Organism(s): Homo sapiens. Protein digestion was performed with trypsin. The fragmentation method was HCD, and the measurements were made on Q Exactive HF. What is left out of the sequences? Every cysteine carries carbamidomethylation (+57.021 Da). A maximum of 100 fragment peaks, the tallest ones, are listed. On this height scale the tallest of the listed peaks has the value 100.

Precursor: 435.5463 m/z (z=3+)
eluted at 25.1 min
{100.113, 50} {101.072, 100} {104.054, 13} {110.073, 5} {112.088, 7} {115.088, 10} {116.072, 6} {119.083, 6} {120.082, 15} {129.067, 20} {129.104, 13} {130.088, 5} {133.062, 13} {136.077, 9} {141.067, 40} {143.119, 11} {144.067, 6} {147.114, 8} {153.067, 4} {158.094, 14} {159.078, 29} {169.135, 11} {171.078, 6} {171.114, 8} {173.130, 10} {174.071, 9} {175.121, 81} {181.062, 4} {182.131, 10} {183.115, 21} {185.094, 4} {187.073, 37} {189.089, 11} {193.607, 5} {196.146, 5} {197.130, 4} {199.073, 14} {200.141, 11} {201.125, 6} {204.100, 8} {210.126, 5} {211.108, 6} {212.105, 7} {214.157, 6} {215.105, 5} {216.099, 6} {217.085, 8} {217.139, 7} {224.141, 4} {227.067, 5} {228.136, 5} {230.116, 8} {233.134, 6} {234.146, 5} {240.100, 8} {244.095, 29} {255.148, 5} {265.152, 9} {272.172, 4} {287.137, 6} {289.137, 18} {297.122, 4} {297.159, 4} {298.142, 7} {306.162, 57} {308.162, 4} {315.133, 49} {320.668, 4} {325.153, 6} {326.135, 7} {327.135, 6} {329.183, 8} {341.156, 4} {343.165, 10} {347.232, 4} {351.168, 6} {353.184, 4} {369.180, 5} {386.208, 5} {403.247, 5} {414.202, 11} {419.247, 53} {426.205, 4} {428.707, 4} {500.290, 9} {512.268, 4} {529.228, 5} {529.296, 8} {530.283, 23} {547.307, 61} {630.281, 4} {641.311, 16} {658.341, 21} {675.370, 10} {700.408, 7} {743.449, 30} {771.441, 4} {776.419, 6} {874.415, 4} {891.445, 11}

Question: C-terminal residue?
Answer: Residue: arginine (R).

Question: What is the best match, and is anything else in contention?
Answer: ADQVDTQQLMR (prob. 0.99)

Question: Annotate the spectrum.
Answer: 101.072 Q immonium | 104.054 M immonium | 112.088 R-NH3 immonium | 158.094 y1-NH3 | 159.078 a2 | 175.121 y1 | 187.073 b2 | 210.126 y3^2 | 287.137 a3 | 289.137 y2-NH3 | 297.122 b3-H2O | 306.162 y2 | 315.133 b3 | 343.165 int. DQV | 386.208 a4 | 414.202 b4 | 419.247 y3 | 529.228 b5 | 529.296 y4-H2O | 530.283 y4-NH3 | 547.307 y4 | 630.281 b6 | 658.341 y5-NH3 | 675.370 y5 | 776.419 y6 | 874.415 y7-NH3 | 891.445 y7

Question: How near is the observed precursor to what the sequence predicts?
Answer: The expected m/z is 435.5470, making the error -1.5 ppm.

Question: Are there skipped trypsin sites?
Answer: Count: 0.